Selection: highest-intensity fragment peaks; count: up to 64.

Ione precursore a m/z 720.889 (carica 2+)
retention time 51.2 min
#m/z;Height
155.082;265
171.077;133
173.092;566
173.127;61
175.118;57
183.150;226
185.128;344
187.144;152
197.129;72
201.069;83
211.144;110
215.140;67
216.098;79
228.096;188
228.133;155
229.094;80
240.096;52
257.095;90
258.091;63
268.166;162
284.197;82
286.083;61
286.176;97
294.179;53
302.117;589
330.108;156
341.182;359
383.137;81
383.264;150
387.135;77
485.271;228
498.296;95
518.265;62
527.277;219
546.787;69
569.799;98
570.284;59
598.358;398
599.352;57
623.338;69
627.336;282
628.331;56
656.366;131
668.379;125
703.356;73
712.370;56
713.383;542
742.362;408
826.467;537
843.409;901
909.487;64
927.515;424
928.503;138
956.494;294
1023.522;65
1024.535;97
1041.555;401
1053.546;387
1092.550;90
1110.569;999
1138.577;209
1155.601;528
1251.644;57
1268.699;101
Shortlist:
1. TALNNTLDLSNVR(+10.01) (prob. 99%)
Mods: a heavy SILAC label on R13
Theoretical neutral mass: 1439.7608 Da
Bonds covered: 10 of 12
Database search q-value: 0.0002
From protein: WASH complex subunit 5 (WASHC5, Q12768)
Precursor neutral mass: 1439.763 Da
Order taken from the database: T1-A2, S10-N11
Peak assignments: 173.092: b2, 713.383: y6, 826.467: y7, 1155.601: y10, 927.515: y8, 1041.555: y9, 598.358: y5, 185.128: y1, 155.082: b2-18, 485.271: y4, 1138.577: y10-17, 268.166: b3-18, 228.133: int LN, 187.144: int TL-28, 1024.535: y9-17, 286.176: b3, 284.197: y2, 229.094: int NN, 216.098: int NT, 197.129: int TL-18, 215.140: int TL, 712.370: p-17(2+)

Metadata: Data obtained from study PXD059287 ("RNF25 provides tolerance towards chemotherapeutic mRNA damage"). Species of origin: Homo sapiens. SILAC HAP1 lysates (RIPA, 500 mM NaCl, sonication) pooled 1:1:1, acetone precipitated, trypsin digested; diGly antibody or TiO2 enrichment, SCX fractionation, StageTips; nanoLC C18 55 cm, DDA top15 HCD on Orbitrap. The sample: strain: HAP1; material: cells; dose: 5 µM; time: 4 hours; extract: diGly (ubiquitin remnant) peptide enrichment. Protease for the digest: trypsin. Instrument: Q Exactive Plus, HCD.